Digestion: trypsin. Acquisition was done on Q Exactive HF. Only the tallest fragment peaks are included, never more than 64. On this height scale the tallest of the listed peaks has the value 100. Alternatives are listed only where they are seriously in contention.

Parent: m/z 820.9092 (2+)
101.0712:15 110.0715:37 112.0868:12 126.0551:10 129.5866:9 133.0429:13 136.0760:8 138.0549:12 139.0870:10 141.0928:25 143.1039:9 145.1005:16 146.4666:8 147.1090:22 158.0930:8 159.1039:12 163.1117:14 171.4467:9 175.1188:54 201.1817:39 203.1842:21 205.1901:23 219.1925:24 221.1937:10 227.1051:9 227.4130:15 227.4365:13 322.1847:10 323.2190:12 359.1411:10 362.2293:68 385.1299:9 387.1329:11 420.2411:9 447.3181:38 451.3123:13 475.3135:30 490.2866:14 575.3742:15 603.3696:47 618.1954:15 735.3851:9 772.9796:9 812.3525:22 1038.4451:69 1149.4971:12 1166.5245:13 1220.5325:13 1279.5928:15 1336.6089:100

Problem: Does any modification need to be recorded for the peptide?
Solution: Yes. Modification list: an iTRAQ 8-plex tag on the N-terminus, carbamidomethylation on C6 and carbamidomethylation on C7.

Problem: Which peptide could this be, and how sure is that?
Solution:
  [iTRAQ8plex]-GLQPEC[Carbamidomethyl]C[Carbamidomethyl]AVFR	99%

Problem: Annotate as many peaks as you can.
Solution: 175.1188 y1; 322.1847 y2; 812.3525 y6; 1038.4451 y8; 1166.5245 y9; 1279.5928 y10; 362.2293 b1; 475.3135 b2; 603.3696 b3; 158.0930 y1-17; 1149.4971 y9-17; 447.3181 a2; 575.3742 a3; 387.1329 internal PEC[Carbamidomethyl]; 618.1954 internal PEC[Carbamidomethyl]C[Carbamidomethyl]A; 101.0712 Imm-Q; 112.0868 Imm-R-17; 133.0429 Imm-C(cam)

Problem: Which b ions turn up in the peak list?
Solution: b1, b2 and b3.